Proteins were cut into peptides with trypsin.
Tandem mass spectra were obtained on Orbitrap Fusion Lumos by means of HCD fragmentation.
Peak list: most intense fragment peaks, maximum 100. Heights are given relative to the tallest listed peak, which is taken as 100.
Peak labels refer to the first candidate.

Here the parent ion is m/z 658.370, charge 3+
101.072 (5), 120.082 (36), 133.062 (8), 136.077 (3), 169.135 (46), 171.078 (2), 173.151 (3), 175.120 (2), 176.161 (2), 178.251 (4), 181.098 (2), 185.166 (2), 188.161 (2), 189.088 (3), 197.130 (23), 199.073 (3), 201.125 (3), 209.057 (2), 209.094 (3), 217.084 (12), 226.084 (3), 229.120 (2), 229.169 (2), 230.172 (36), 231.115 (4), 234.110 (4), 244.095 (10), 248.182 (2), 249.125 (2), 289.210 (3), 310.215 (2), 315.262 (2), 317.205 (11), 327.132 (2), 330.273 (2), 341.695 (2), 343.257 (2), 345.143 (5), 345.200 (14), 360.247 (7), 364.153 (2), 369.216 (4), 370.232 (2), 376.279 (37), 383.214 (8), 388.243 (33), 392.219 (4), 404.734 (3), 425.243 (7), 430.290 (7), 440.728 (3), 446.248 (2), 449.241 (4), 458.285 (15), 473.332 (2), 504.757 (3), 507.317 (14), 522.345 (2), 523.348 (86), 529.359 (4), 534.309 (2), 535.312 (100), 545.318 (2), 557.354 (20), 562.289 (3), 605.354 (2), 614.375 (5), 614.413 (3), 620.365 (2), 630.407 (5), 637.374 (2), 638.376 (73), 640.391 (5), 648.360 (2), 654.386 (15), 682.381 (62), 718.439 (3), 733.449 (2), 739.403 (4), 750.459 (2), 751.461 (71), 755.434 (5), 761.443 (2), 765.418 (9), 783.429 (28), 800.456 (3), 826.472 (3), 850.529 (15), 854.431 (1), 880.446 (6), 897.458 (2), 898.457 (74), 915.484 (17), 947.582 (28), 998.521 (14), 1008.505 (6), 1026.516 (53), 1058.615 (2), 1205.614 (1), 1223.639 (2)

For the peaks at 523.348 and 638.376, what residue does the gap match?
Difference 115.028, in line with aspartate (D) (residue mass 115.027).

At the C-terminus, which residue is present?
Lysine (K).

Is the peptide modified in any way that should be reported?
Yes, the peptide bears a TMT 6/10/11-plex tag on the N-terminus and a TMT 6/10/11-plex tag on K13.

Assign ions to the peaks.
y1 = 376.28, y2 = 523.35, y3 = 638.38, y4 = 751.46, y5 = 850.53, y6 = 947.58, b1 = 317.21, b2 = 388.24, b3 = 535.31, b4 = 682.38, b5 = 783.43, b6 = 898.46, b7 = 1026.52, y3-H2O = 620.37, y4-H2O = 733.45, y7-NH3 = 1058.62, b2-H2O = 370.23, b5-H2O = 765.42, b6-H2O = 880.45, b7-H2O = 1008.51, b9-NH3 = 1205.61, a1 = 289.21, a2 = 360.25, a3 = 507.32, a4 = 654.39, a5 = 755.43, a7 = 998.52, internal-PV-CO = 169.14, internal-TD-CO = 189.09, internal-PV = 197.13, internal-TD-H2O = 199.07, internal-ID-CO = 201.13, internal-TD = 217.08, internal-ID = 229.12, internal-FT-H2O = 231.12, internal-DQ = 244.10, internal-FT = 249.13, internal-PVI = 310.22, internal-TDQ-H2O = 327.13, internal-TDQ = 345.14, internal-FTD = 364.15, internal-PVID = 425.24, immonium Q = 101.07, immonium F = 120.08, whole tag = 230.17

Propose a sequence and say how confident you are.
(tmt)-SAFFTDQPVIDFK(tmt)
How sure: near certain